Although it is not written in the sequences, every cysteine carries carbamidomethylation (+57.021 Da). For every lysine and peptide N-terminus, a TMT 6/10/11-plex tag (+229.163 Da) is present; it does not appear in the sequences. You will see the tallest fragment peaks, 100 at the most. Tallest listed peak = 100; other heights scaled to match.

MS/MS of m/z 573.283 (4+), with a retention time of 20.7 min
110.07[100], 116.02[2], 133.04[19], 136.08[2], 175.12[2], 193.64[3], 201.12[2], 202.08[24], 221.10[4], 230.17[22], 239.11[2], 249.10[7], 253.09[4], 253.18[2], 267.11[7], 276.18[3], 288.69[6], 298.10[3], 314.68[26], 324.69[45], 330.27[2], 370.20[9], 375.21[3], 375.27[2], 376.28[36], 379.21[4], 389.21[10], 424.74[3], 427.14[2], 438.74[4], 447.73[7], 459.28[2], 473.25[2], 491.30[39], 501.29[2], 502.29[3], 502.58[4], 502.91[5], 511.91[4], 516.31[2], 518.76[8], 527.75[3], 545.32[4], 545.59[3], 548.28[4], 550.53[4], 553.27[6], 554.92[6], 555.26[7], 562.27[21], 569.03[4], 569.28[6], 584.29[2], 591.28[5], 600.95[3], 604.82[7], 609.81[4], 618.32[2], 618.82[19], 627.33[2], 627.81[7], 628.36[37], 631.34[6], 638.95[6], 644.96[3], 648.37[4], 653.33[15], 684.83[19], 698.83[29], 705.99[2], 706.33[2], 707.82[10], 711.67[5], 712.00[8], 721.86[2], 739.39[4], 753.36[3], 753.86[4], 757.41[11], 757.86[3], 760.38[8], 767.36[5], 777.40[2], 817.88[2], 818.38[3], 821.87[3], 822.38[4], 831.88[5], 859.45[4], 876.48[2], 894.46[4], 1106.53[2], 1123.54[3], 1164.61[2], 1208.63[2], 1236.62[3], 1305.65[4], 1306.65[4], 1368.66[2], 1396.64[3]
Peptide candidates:
  RFDEVCSLCHEHDK (confident, 99%)
Formula: C91[13C]8H154N26[15N]2O30S2; Theoretical neutral mass: 2289.1036 Da; Explained intensity: 76%; Bonds covered: 12 of 13; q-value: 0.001; Measured neutral mass: 2289.103 Da; Residues the ladder does not order: F2-D3
Assignments: 110.07 -> imm H; 133.04 -> imm C(cam); 193.64 -> b1++; 201.12 -> internal-SL; 230.17 -> intact tag; 239.11 -> internal-HE-CO; 249.10 -> internal-HE-H2O; 253.09 -> internal-HD; 267.11 -> internal-HE; 298.10 -> internal-CH; 314.68 -> y3++; 324.69 -> b3++; 370.20 -> y4-H2O++; 376.28 -> y1; 379.21 -> y4++; 389.21 -> b4++; 427.14 -> internal-CHE; 438.74 -> b5++; 447.73 -> y5++; 491.30 -> y2; 511.91 -> b10+++; 516.31 -> b2-NH3; 518.76 -> b6++; 527.75 -> y6++; 553.27 -> b7-H2O++; 554.92 -> b11+++; 555.26 -> b11+++ M+1; 562.27 -> b7++; 569.03 -> prec-NH3++++; 569.28 -> prec-NH3++++ M+1; 584.29 -> y7++; 609.81 -> b8-H2O++; 618.82 -> b8++; 627.81 -> y8++; 628.36 -> y3; 631.34 -> b3-NH3; 638.95 -> b13+++; 648.37 -> b3; 698.83 -> b9++; 707.82 -> y9++; 739.39 -> y4-H2O; 757.41 -> y4; 760.38 -> b4-NH3; 767.36 -> b10++; 777.40 -> b4; 821.87 -> y11++; 822.38 -> y11++ M+1; 831.88 -> b11++; 859.45 -> b5-NH3; 876.48 -> b5; 894.46 -> y5; 1123.54 -> b7; 1208.63 -> a8; 1236.62 -> b8

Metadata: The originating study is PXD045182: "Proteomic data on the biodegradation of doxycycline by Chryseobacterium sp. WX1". Sampled organism(s): Chryseobacterium sp. P567. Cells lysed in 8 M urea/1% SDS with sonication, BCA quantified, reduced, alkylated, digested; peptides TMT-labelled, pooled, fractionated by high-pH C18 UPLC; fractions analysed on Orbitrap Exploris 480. Sample details: strain: WX1; material: cells; time: 24 h; medium: doxycycline degradation medium. Digestion protease: trypsin. Precursors were fragmented using HCD; instrument: Orbitrap Exploris 480.